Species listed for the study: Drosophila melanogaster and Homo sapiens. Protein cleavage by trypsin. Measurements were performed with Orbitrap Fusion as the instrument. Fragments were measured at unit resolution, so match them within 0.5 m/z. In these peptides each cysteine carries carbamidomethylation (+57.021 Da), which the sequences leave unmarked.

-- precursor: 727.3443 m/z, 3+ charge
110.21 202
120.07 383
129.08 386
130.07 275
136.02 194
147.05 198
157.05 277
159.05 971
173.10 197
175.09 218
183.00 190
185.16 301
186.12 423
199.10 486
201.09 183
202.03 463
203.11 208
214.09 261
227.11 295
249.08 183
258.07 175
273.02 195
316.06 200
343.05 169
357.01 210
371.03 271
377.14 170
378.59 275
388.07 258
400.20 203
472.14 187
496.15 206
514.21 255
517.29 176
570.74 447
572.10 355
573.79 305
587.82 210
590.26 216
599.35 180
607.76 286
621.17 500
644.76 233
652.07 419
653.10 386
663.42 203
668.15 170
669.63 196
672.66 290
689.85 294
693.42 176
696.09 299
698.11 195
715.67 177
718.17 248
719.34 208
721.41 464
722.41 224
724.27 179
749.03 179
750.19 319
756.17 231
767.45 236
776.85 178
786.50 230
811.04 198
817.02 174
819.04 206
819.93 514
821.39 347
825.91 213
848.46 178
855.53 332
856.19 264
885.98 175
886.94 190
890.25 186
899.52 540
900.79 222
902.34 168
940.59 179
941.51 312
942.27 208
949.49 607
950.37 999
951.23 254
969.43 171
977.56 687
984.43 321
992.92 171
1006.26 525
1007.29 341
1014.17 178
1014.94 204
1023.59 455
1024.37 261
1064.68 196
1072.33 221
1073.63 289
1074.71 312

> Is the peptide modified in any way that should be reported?
The answer is no.

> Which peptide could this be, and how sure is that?
LLDEHMVQAHGGAACVVCGR
Match confidence: 99%

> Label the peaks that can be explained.
110.21 immonium H, 157.05 y1-18, 175.09 y1, 199.10 a2, 214.09 y2-18, 227.11 b2, 570.74 y16(3+), 572.10 y11(2+) or y5-18, 587.82 b10(2+), 590.26 y5, 644.76 b12(2+), 652.07 y18(3+), 750.19 y6, 821.39 y7, 855.53 y16(2+), 949.49 y9, 977.56 y18(2+), 1006.26 y10, 1007.29 y10 M+1

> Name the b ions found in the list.
b2, b10 and b12.